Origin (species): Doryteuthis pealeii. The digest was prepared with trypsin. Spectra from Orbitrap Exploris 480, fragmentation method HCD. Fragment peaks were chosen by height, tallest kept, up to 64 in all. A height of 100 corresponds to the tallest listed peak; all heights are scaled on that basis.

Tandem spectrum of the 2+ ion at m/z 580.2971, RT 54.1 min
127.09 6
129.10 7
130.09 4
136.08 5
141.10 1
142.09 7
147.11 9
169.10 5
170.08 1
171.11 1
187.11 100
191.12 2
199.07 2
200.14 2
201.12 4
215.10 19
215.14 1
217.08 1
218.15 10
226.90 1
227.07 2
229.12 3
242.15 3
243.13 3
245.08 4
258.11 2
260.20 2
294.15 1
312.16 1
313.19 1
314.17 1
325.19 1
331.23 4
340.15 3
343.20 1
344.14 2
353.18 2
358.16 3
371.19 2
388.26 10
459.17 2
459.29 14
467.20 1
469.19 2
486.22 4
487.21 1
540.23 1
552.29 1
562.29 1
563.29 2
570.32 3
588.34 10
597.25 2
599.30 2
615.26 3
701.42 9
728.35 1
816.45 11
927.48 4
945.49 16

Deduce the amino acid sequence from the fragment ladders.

Precursor neutral mass is 1158.580 Da (m/z 580.2971, charge state 2+).

Starting from water plus a proton (19.018), the y series reads from the C-terminus:
y1 147.11: +128.09 = K
y2 218.15: +71.04 = A
y3 331.23: +113.08 = L/I
y4 388.26: +57.03 = G
y5 459.29: +71.03 = A
y6 588.34: +129.05 = E
y7 701.42: +113.08 = L/I
y8 816.45: +115.03 = D
y9 945.49: +129.04 = E
Between the last y ion and the whole peptide (MH+): 214.10 = a gap that fits D + V (order open)

b ladder, read from the N-terminal end, beginning with a proton (1.007):
b2 215.10: +214.09 = a gap that fits D + V (order open)
b3 344.14: +129.04 = E
b4 459.17: +115.03 = D

These singly charged ions give only part of the sequence: <214.09>EDLEAGLAK. Leu and Ile weigh the same, so both are written L.

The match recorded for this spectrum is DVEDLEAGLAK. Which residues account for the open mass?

Gap 214.09 -> DV (214.095)
Calculated mass 1158.577 Da; observed 1158.580 Da.

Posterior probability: 99%
Peak assignments:
147.11,y1
218.15,y2
331.23,y3
388.26,y4
459.29,y5
588.34,y6
701.42,y7
816.45,y8
945.49,y9
215.10,b2
344.14,b3
459.17,b4
129.10,y1-H2O
130.09,y1-NH3
200.14,y2-H2O
201.12,y2-NH3
570.32,y6-H2O
927.48,y9-H2O
187.11,a2
171.11,internal GL
215.14,internal LE-CO
217.08,internal ED-CO
227.07,internal ED-H2O
229.12,internal VE
242.15,internal AGL
243.13,internal LE
245.08,internal ED
258.11,internal EAG
313.19,internal AGLA
314.17,internal LEA
340.15,internal EDL-H2O
358.16,internal EDL
371.19,internal LEAG
487.21,internal EDLE